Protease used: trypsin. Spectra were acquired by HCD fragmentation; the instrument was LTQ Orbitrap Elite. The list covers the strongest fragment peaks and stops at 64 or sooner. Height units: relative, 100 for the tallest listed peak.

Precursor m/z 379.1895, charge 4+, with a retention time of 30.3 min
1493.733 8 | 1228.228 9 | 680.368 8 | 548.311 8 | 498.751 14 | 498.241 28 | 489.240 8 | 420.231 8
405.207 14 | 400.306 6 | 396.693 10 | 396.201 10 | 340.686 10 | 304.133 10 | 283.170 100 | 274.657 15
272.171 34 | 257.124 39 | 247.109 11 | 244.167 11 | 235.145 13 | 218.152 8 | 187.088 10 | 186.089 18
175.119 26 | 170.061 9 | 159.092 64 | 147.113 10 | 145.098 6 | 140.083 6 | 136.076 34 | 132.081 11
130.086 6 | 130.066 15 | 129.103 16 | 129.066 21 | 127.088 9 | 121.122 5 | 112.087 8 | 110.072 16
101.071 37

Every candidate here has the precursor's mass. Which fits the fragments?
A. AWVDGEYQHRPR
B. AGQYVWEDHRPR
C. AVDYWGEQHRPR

Choice B (AGQYVWEDHRPR).

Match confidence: 90%
Fragment ions: 175.12 is y1, 272.17 is y2, 283.17 is y4(2+), 340.69 is y5(2+), 405.21 is y6(2+), 498.24 is y7(2+), 129.07 is b2, 257.12 is b3, 274.66 is y4-17(2+), 396.20 is y6-18(2+), 396.69 is y6-17(2+), 489.24 is y7-18(2+), 101.07 is a2, 186.09 is internal GQ, 110.07 is H immonium, 112.09 is R-17 immonium, 136.08 is Y immonium, 159.09 is W immonium